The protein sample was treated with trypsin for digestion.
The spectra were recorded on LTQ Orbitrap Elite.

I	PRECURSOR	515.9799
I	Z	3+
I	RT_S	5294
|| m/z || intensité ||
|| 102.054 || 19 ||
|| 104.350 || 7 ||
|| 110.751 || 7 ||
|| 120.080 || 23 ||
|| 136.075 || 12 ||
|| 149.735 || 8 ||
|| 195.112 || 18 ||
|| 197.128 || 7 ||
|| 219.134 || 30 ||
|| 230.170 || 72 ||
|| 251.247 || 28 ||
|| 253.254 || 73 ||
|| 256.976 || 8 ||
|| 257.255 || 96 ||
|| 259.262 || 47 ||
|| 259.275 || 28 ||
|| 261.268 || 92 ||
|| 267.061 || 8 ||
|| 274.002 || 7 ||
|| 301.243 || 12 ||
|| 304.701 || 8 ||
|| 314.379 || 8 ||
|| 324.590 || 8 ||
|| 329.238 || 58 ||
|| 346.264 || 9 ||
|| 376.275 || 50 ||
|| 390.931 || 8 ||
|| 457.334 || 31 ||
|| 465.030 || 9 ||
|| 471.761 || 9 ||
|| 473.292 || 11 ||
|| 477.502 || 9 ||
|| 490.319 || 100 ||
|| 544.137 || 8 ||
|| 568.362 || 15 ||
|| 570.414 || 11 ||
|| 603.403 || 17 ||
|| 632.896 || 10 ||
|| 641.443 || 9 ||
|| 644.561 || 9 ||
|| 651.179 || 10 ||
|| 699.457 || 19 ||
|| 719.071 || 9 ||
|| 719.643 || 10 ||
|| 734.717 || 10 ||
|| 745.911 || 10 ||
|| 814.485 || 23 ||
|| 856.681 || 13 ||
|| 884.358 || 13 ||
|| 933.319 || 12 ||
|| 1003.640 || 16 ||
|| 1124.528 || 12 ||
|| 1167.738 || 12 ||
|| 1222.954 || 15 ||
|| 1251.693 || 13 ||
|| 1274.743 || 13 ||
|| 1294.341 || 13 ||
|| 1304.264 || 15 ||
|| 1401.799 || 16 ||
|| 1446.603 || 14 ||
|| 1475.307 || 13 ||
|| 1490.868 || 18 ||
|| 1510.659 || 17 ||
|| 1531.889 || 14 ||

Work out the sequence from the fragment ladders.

Given a precursor m/z of 515.9799 and a charge of 3+, the neutral mass equals 1544.918 Da.

y series, C-terminal residue first, counted from water plus a proton (19.018):
y1 376.275: +357.257 = K(+229.16)
y2 490.319: +114.044 = N
y3 603.403: +113.084 = L/I
The gap from the last y ion to the whole peptide (MH+) is 942.52, which corresponds to a stretch of undetermined residues

Here is the b series, read from the N-terminus and starting from a proton (1.007):
b2 457.334: +456.327 = possibly K(+229.16) + V
b3 570.414: +113.080 = L/I
b4 699.457: +129.043 = E
b5 814.485: +115.028 = D

The complement of y 603.403 lies 129.04 from b 814.485: E

These steps get as far as {456.327}LEDELNK[TMT6plex], leaving the gaps open. L = Leu or Ile.

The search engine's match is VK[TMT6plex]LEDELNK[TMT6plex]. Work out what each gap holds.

The gap of 456.327 is VK[TMT6plex], calculated 456.326.
Calculated mass 1544.918 Da; observed 1544.918 Da.

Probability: 99%
Fragment ions: imm. E 102.05, intact tag 230.17, y1 376.28, b2 457.33, y2-17 473.29, y2 490.32, b3 570.41, y3 603.40, b4 699.46, b5 814.49